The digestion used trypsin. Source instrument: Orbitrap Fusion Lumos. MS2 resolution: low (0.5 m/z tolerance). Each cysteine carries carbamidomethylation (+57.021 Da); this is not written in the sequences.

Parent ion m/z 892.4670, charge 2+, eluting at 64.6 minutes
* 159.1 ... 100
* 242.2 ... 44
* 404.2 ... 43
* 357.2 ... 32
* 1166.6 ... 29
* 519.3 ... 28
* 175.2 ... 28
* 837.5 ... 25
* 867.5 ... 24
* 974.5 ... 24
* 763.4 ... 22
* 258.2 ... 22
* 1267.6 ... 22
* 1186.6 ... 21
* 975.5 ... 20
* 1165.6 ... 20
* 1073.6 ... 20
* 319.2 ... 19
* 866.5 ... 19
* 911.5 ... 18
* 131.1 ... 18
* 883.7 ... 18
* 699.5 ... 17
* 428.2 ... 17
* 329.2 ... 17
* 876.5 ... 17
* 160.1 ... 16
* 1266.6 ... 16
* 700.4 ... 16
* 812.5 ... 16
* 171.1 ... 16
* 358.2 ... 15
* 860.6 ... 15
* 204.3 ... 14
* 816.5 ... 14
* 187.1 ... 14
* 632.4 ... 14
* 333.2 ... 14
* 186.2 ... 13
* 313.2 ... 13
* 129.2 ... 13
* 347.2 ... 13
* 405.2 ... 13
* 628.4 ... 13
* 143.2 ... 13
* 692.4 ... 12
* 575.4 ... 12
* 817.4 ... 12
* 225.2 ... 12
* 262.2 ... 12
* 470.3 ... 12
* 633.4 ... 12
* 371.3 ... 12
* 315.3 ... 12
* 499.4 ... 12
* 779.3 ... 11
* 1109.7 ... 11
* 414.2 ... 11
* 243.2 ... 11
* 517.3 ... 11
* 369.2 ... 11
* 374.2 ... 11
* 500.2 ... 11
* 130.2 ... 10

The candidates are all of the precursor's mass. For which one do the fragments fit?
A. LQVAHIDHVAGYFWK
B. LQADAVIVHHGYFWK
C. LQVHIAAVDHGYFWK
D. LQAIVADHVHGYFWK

Answer: B

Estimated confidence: very strong, 99%
Fragment matches:
159.1,imm(W)
242.2,b(2)
837.5,y(6)
974.5,y(7)
1186.6,y(9)
1073.6,y(8)
883.7,precursor-H2O 2+
428.2,b(4)
700.4,y(5)
333.2,y(2)
313.2,b(3)
129.2,y(1)-H2O
225.2,b(2)-NH3
315.3,y(2)-H2O
499.4,b(5)